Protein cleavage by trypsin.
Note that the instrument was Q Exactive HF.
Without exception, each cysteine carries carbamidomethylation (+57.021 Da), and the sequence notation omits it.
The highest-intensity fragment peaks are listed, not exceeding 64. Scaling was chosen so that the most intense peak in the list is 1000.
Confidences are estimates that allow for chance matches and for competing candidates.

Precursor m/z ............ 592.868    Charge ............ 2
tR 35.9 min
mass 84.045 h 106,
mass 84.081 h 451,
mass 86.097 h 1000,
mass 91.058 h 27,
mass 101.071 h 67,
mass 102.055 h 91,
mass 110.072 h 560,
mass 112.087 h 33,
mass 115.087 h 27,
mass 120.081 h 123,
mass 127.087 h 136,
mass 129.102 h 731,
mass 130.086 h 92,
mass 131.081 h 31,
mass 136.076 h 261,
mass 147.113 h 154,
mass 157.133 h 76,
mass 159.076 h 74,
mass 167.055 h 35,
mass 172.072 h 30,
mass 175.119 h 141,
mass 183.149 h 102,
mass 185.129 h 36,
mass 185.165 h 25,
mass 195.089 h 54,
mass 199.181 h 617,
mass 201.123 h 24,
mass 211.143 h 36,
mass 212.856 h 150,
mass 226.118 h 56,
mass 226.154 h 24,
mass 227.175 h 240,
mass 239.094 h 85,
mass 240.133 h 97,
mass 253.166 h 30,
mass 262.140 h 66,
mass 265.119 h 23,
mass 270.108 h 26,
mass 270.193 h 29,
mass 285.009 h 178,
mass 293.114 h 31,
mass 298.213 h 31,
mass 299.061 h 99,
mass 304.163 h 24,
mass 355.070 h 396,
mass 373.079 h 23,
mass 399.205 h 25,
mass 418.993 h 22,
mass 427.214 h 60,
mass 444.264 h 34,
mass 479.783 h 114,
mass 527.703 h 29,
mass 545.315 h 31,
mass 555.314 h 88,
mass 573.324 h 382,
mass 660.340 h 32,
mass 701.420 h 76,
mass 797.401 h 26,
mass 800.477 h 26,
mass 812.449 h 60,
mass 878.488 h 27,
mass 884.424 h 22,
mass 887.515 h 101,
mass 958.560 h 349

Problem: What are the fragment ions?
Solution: 86.097 [L/I immonium], 129.102 [y1-H2O], 199.181 [a2], 84.081 [K-NH3 immonium], 573.324 [y5], 958.560 [y9], 227.175 [b2], 147.113 [y1], 479.783 [y9++], 887.515 [y8], 130.086 [y1-NH3], 555.314 [y5-H2O], 701.420 [y6], 157.133 [int IA-CO], 159.076 [int AS], 262.140 [y2], 185.129 [int IA], 444.264 [y8++], 131.081 [int AS-CO], 298.213 [b3], 226.154 [int KP]

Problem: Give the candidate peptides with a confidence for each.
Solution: LIASVKPTLDK, probability 99%

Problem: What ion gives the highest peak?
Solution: The peak at m/z 86.097 is L/I immonium: the immonium ion of leucine or isoleucine.

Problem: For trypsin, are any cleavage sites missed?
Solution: No missed cleavages.